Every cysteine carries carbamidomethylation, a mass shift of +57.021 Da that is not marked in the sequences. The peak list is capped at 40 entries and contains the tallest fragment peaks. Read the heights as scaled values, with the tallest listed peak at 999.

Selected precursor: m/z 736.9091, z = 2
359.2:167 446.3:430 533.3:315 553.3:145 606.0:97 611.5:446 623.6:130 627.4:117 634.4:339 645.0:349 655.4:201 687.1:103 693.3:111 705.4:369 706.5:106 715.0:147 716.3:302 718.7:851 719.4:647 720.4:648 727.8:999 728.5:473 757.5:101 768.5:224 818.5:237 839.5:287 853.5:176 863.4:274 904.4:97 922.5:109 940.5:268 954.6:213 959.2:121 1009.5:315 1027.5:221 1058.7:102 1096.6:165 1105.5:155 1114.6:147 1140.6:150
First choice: LLWEILATSSPSR 99%
Mods: none
Chemical formula: C67H109N17O20
Matched intensity: 43%
Order taken from the database: L1-I5, P11-R13
Peaks accounted for: 359.2: y3, 446.3: y4, 533.3: y5, 627.4: a5, 634.4: y6, 655.4: b5, 705.4: y7, 706.5: y7 isotope, 727.8: prec-H2O++, 768.5: b6, 818.5: y8, 839.5: b7, 922.5: b8-H2O, 940.5: b8, 1027.5: b9, 1096.6: b10-H2O, 1114.6: b10

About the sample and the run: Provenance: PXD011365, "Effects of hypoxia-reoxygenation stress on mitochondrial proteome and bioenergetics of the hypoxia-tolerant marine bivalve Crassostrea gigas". Source species: Magallana gigas. The sample: material: gill mitochondria; extract: phosphoprotein-enriched mitochondrial proteins. Peptides were generated by digestion with trypsin. MS2 resolution: low (0.5 m/z tolerance).